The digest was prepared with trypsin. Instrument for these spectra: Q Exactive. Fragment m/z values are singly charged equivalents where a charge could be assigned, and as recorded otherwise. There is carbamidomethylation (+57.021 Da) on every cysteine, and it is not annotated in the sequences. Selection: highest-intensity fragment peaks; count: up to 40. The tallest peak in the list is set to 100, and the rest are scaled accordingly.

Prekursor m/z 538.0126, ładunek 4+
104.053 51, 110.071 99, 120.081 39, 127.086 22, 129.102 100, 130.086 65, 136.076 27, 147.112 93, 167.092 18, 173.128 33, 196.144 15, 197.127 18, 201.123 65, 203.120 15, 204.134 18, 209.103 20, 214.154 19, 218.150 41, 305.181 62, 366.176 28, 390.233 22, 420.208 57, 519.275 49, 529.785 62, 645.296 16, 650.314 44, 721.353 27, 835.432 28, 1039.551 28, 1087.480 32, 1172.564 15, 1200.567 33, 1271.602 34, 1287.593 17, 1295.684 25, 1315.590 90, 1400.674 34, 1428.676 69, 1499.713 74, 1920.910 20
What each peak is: 147.112: y1, 218.150: y2, 305.181: y3, 420.208: y4, 519.275: y5, 650.314: y6, 721.353: y7, 1295.684: y12, 1920.910: y17, 366.176: b3, 1315.590: b11, 1428.676: b12, 1499.713: b13, 129.102: y1-18, 130.086: y1-17, 201.123: a2, 1287.593: a11, 1400.674: a12, 209.103: HA internal, 104.053: Imm-M, 110.071: Imm-H
Call: DLHACQEHRPALAMVDSAK - near certain
PTMs: only the fixed ones | Molecular formula: C89H145N29O29S2 | Calculated monoisotopic mass: 2148.0204 Da | Precursor error: +0.4 ppm | Matched intensity: 70% | Bond coverage: 11 of 18 | Order taken from the database: D1-L2, A4-E7, H8-A11